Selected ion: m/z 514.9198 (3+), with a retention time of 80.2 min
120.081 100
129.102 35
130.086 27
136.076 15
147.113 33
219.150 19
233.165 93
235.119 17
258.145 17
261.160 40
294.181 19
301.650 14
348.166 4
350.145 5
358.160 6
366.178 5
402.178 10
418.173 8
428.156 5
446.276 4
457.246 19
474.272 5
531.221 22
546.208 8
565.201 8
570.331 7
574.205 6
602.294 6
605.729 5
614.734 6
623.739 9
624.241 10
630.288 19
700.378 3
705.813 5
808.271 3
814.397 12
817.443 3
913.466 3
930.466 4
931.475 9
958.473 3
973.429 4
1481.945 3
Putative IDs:
* TYHEVVDEIYFK	confident
Modified residues: none; Explained intensity: 53%; Backbone bonds with an ion: 8 of 11; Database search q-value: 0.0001; From protein: Pre-mRNA-splicing factor 38B (PRPF38B, Q5VTL8); Protein positions: 81-92; Protein's organism: Homo sapiens; Observed mass: 1541.738 Da; Residues the ladder does not order: T1-H3, D7-E8
Ions assigned:
120.081 100 imm(F)
129.102 35 y(1)-H2O
130.086 27 y(1)-NH3
136.076 15 imm(Y)
147.113 33 y(1)
219.150 19 ?
233.165 93 ?
235.119 17 ?
258.145 17 ?
261.160 40 ?
294.181 19 y(2)
301.650 14 ?
348.166 4 internal HEV-H2O
350.145 5 ?
358.160 6 internal DEI
366.178 5 internal HEV
402.178 10 b(3)
418.173 8 ?
428.156 5 ?
446.276 4 ?
457.246 19 y(3)
474.272 5 ?
531.221 22 b(4)
546.208 8 ?
565.201 8 ?
570.331 7 y(4)
574.205 6 ?
602.294 6 a(5)
605.729 5 ?
614.734 6 ?
623.739 9 ?
624.241 10 ?
630.288 19 b(5)
700.378 3 ?
705.813 5 ?
808.271 3 ?
814.397 12 y(6)
817.443 3 ?
913.466 3 y(7)
930.466 4 ?
931.475 9 ?
958.473 3 ?
973.429 4 b(8)
1481.945 3 ?

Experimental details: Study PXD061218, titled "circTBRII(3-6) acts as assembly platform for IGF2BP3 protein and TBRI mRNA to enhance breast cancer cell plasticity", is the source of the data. Sample organism: Homo sapiens. Sample conditions: strain: MDA-MB-231; material: cell lysate; extract: RNA pull-down with biotinylated antisense probe, on-bead tryptic digest. Digested with trypsin. Recorded with HCD fragmentation (instrument: Orbitrap Exploris 480).